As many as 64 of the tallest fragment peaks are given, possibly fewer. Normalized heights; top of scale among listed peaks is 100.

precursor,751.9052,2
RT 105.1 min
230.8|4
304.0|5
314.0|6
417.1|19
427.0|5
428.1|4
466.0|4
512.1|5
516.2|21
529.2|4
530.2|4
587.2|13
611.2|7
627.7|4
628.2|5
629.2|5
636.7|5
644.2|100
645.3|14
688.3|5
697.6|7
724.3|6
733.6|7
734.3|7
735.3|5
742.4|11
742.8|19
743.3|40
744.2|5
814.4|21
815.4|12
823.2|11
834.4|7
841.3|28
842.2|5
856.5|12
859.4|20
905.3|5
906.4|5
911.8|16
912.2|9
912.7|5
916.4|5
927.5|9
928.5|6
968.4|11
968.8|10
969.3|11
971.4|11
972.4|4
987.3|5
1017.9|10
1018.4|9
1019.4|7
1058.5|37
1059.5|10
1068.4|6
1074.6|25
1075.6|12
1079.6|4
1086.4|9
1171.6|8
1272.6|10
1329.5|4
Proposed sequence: TETISDLVGAVLER - 0.99
Modifications: none
Formula: C64H111N17O24
Bonds covered: 9 of 13
Precursor neutral mass: 1501.796 Da
Order not shown by the fragments: T1-E2, T3-I4, L12-R14
Ions assigned:
| m/z | ion |
|---|---|
| 417.1 | y3 |
| 516.2 | y4 |
| 587.2 | y5 |
| 644.2 | y6 |
| 743.3 | y7 |
| 856.5 | y8 |
| 971.4 | y9 |
| 1058.5 | y10 |
| 1272.6 | y12 |
| 636.7 | y12^2+ |
| 859.4 | b8 |
| 916.4 | b9 |
| 987.3 | b10 |
| 1086.4 | b11 |
| 314.0 | b3-18 |
| 427.0 | b4-18 |
| 629.2 | b6-18 |
| 841.3 | b8-18 |
| 1068.4 | b11-18 |
| 742.8 | parent-18^2+ |
| 645.3 | y6 13C |
| 744.2 | y7 13C |
| 842.2 | b8-18 13C |
| 972.4 | y9 13C |
| 1059.5 | y10 13C |

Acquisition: Derived from Rhizobium cf. leguminosarum. Recorded for this sample: material: whole cell lysate; treatment: sulfoquinovose. The digest was prepared with trypsin. Spectra from LTQ Orbitrap Elite, fragmentation method CID. Fragment tolerance: 0.5 m/z.